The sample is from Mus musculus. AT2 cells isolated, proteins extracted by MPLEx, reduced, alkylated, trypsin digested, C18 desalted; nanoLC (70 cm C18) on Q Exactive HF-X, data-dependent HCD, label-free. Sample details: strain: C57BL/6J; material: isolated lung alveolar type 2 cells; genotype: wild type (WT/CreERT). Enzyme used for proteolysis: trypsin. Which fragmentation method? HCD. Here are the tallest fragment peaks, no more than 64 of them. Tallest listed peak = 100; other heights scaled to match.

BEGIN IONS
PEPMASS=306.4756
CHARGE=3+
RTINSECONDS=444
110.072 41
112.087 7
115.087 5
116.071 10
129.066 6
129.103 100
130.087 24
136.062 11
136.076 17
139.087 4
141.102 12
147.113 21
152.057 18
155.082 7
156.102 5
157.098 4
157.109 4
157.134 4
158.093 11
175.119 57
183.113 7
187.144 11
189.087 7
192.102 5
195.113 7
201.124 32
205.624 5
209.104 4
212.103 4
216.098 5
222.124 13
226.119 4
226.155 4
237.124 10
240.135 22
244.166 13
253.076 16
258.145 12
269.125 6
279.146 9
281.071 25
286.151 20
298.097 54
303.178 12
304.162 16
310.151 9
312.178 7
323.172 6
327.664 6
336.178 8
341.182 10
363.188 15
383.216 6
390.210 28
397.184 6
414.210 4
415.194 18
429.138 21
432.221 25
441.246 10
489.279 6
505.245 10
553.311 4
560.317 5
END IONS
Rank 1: C[+57.0215]HMVSQR 0.99
Calculated monoisotopic mass: 916.4007 Da
Precursor mass error: +4.6 ppm
Intensity explained: 29%
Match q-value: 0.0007
Peak labels:
110.072,imm H
112.087,imm R-NH3
157.109,y1-H2O
158.093,y1-NH3
175.119,y1
286.151,y2-NH3
298.097,b2
303.178,y2
390.210,y3
429.138,b3
489.279,y4